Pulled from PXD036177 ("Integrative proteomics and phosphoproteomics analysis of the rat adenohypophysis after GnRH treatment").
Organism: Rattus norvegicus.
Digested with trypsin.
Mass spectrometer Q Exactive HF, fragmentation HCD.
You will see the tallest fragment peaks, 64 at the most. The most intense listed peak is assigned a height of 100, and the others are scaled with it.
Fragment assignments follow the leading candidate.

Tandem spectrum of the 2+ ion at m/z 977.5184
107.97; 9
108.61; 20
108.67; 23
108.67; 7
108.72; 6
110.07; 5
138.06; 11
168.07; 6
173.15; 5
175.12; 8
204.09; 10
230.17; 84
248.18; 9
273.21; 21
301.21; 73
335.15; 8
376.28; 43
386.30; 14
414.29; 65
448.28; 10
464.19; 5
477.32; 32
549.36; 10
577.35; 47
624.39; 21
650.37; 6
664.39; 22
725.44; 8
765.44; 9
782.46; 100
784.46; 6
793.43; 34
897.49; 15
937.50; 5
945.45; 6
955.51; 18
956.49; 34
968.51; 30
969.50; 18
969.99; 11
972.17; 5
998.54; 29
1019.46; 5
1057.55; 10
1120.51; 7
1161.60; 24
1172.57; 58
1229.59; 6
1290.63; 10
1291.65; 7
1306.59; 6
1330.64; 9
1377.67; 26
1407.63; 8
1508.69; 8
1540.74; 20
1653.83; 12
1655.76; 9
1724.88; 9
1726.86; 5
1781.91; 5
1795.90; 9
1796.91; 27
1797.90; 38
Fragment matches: 376.28 = y1 +K[TMT6plex] | 477.32 = y2 +T | 624.39 = y3 +F | 725.44 = y4 +T | 782.46 = y5 +G | 897.49 = y6 +D | 998.54 = y7 +T | 1161.60 = y8 +Y | 1377.67 = y10 +SE | 1540.74 = y11 +Y | 1653.83 = y12 +L | 301.21 = b1 +[TMT6plex]-A | 414.29 = b2 +L | 577.35 = b3 +Y | 664.39 = b4 +S | 793.43 = b5 +E | 956.49 = b6 +Y | 1057.55 = b7 +T | 1172.57 = b8 +D | 1229.59 = b9 +G | 1330.64 = b10 +T | 765.44 = y5-NH3 | 273.21 = a1 | 386.30 = a2 | 549.36 = a3 | 968.51 = precursor-H2O 2+ | 230.17 = intact tag
Peptide: [TMT6plex]-ALYSEYTDGTFTK[TMT6plex] (prob. 99%)
Backbone bonds with an ion: 12 of 12
Source protein: Ceruloplasmin (Cp, P13635)
Residues: 70-82
Taxon: Rattus norvegicus
Precursor neutral mass: 1953.022 Da
Stretches of unproven order: none